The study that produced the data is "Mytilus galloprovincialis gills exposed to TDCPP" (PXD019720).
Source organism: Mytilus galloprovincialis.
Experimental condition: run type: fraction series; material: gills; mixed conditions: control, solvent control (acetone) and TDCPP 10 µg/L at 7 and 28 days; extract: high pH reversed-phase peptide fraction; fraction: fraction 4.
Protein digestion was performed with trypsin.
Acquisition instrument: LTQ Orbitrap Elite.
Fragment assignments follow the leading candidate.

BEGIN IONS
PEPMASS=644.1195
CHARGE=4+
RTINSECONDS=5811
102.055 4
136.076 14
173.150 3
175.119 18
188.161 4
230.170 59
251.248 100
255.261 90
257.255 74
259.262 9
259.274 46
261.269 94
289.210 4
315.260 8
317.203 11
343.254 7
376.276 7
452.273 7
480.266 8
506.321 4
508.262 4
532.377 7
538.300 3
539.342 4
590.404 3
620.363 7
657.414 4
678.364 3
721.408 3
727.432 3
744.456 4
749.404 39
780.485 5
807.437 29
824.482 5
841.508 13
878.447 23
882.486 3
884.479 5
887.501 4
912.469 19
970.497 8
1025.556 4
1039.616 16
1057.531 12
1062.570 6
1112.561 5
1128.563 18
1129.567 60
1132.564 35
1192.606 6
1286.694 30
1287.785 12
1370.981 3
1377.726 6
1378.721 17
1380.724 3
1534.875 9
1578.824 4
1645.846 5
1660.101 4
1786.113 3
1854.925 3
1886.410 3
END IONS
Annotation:
175.119	y1
532.377	y2
744.456	y4
841.508	y5
1039.616	y7
343.254	b1
506.321	b2
620.363	b3
749.404	b4
878.447	b5
1062.570	b7
727.432	y4-NH3
824.482	y5-NH3
315.260	a1
721.408	a4
657.414	int. LAK[+229.1629]D
102.055	E immonium
136.076	Y immonium
230.170	intact tag
Possible identities:
1) [+229.1629]-IYNEELAK[+229.1629]DPTPPDK[+229.1629]R, 99%
PTMs: a TMT 6/10/11-plex tag on the N-terminus, a TMT 6/10/11-plex tag on K8 and a TMT 6/10/11-plex tag on K15
Theoretical neutral mass: 2572.4469 Da
Precursor mass error: +0.8 ppm
Matched intensity: 24%
Bonds covered: 11 of 15
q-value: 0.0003
Taxon: Mytilus galloprovincialis
Measured neutral mass: 2572.449 Da